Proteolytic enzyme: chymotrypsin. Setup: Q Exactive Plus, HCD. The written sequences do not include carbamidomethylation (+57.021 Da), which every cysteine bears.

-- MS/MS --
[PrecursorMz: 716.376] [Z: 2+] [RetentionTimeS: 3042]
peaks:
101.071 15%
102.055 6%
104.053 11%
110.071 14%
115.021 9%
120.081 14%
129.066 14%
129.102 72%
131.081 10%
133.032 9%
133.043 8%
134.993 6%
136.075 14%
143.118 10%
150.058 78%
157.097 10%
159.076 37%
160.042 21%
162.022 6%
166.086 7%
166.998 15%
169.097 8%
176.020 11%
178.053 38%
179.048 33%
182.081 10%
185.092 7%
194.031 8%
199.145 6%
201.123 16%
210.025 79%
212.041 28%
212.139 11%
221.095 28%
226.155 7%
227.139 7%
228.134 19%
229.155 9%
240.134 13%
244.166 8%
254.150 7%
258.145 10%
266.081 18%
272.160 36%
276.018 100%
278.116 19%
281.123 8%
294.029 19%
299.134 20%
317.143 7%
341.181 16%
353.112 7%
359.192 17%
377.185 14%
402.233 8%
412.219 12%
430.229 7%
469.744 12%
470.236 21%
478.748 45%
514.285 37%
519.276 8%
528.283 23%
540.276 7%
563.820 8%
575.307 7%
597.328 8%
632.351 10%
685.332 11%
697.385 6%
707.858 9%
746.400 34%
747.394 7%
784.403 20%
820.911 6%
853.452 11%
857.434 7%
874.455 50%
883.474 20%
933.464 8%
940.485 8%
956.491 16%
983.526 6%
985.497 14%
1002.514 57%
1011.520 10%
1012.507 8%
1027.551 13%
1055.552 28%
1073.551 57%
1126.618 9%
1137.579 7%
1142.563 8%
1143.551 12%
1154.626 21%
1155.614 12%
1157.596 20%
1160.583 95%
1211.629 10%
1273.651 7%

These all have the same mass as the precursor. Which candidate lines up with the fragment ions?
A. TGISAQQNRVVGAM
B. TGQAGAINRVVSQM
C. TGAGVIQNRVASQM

A, namely TGISAQQNRVVGAM.

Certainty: 99%
Annotated peaks: y(11) (1160.583), y(1) (150.058), internal VG-CO (129.102), y(10) (1073.551), y(9) (1002.514), y(8) (874.455), b(9)^2 (478.748), b(2) (159.076), b(3) (272.160), y(7) (746.400), b(10) (1055.552), y(2) (221.095), b(10)^2 (528.283), b(11) (1154.626), b(9)-NH3^2 (470.236), y(3) (278.116), internal VGA (228.134), b(4) (359.192), b(9) (956.491), b(4)-H2O (341.181), internal IS (201.123), imm Q (101.071), internal GA (129.066), y(4) (377.185), internal GIS-H2O (240.134), y(11)-NH3 (1143.551), b(9)-H2O^2 (469.744), b(5)-H2O (412.219), imm M (104.053), internal GIS (258.145), a(2) (131.081), y(6) (632.351), internal VG (157.097), prec-NH3^2 (707.858), b(12)-H2O^2 (597.328), b(10)-H2O^2 (519.276), a(5) (402.233), y(11)-H2O (1142.563), a(3) (244.166), b(5) (430.229), b(6)-H2O (540.276), b(3)-H2O (254.150), y(8)-NH3 (857.434), internal VV (199.145)